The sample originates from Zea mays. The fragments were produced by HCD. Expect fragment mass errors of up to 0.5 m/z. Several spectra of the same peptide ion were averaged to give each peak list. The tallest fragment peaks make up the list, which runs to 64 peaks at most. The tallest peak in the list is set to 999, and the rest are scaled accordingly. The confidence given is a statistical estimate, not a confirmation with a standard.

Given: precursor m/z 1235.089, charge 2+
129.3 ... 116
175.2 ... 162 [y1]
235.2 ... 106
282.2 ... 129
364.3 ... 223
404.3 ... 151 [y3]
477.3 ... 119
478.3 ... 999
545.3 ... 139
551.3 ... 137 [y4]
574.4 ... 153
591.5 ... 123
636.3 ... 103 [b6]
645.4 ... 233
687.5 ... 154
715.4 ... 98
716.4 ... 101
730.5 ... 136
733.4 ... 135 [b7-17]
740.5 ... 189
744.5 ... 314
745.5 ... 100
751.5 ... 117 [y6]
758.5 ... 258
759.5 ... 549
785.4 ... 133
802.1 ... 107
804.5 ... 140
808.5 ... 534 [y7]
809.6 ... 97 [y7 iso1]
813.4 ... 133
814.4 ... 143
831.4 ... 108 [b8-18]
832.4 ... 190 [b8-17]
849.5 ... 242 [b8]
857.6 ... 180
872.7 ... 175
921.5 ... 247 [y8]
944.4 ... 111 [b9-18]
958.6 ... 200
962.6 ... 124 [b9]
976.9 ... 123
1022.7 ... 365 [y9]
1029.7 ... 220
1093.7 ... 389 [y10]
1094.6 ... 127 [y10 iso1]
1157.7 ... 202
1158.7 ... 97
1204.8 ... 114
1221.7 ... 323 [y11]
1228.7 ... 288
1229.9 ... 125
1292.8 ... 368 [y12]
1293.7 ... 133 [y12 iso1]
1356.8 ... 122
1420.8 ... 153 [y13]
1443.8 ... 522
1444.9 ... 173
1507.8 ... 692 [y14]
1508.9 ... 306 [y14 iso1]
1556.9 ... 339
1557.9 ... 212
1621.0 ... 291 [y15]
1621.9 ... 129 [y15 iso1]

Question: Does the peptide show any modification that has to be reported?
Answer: Yes, report oxidation on M5 and oxidation on M20.

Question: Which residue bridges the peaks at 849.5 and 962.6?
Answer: Observed 113.1, residue mass 113.1, matched to leucine or isoleucine (L/I).

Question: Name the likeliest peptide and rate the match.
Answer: STGQM[Oxidation]DNVISQAQATLGSLM[Oxidation]TQR [0.99]